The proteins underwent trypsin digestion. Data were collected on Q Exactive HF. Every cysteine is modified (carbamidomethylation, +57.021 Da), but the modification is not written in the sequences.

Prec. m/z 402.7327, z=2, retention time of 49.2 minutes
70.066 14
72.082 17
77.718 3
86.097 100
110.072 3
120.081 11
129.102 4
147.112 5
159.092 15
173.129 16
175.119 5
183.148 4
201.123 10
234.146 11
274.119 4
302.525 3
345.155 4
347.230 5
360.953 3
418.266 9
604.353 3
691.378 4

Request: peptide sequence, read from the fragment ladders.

Precursor at m/z 402.7327 and 2+, hence neutral mass 803.451 Da.

From a start of water plus a proton (19.018), the y ions read from the C-terminal end:
y1 147.112: +128.094 = K
y2 234.146: +87.034 = S
y3 347.230: +113.084 = L/I
y4 418.266: +71.036 = A
y5 604.353: +186.087 = W
y6 691.378: +87.025 = S
Remainder from the last y ion to MH+: 113.08 = L/I

Spectrum assigned to LSWALSK (calc. 803.454 Da). Telling L from I takes more than these masses.

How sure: almost certain, 99%
Labelled peaks: [(86.097, "imm L/I"), (173.129, "a2"), (159.092, "imm W"), (234.146, "y2"), (201.123, "b2"), (418.266, "y4"), (347.230, "y3"), (147.112, "y1"), (129.102, "y1-H2O"), (345.155, "int(SWA)"), (691.378, "y6"), (274.119, "int(SW)"), (604.353, "y5")]